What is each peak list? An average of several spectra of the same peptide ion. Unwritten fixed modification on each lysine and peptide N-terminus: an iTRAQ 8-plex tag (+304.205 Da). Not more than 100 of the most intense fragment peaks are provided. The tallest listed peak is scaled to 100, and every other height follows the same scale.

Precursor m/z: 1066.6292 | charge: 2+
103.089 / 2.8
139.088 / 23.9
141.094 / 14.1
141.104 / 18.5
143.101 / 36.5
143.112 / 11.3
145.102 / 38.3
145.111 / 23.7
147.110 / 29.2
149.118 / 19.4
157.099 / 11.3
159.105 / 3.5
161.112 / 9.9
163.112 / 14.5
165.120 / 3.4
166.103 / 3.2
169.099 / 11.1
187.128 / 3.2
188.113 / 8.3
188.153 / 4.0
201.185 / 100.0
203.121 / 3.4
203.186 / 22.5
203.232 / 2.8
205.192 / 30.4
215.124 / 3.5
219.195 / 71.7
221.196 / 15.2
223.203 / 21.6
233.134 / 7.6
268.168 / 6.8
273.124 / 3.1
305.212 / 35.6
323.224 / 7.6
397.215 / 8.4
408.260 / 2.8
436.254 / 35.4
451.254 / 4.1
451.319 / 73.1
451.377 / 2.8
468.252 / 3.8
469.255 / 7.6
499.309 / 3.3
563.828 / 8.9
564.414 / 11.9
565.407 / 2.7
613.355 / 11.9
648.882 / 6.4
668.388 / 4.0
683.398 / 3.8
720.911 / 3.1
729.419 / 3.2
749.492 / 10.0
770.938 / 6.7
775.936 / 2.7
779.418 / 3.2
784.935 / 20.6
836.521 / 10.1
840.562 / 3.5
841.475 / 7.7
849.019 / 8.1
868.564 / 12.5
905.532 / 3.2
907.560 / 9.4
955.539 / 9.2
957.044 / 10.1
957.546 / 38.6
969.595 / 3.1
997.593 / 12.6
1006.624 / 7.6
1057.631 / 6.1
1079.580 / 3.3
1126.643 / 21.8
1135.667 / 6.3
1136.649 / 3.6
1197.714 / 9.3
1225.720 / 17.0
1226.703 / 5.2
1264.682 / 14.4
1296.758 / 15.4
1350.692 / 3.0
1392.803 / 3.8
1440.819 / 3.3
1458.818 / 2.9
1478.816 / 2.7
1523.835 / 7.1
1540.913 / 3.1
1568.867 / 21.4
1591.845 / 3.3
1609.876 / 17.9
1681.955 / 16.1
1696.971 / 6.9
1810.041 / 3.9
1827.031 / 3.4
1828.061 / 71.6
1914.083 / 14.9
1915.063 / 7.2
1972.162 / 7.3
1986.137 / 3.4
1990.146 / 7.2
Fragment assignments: y_1 (451.319), y_2 (564.414), y_4 (749.492), y_5 (836.521), y_6 (907.560), y_7 (1006.624), y_8 (1135.667), y_9 (1264.682), y_10^2 (849.019), b_1 (436.254), b_2 (868.564), b_3 (997.593), b_4 (1126.643), b_5 (1225.720), b_5^2 (613.355), b_6 (1296.758), b_6^2 (648.882), b_8 (1440.819), b_8^2 (720.911), b_9 (1568.867), b_9^2 (784.935), b_10 (1681.955), b_10^2 (841.475), b_7-18^2 (683.398), b_9-18^2 (775.936), a_1 (408.260), a_2 (840.562), a_3 (969.595), a_5 (1197.714), precursor-18^2 (1057.631), internal-SGQ (273.124), whole tag (305.212)
Proposed peptide: MKEEVASGQIK (confidence 0.99)
Chemical formula: C72[13C]21H162N23[15N]3O27S
Calculated monoisotopic mass: 2131.2439 Da
Explained intensity: 33%
Protein's organism: Escherichia coli

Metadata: Sample origin: Escherichia coli. These are HCD spectra.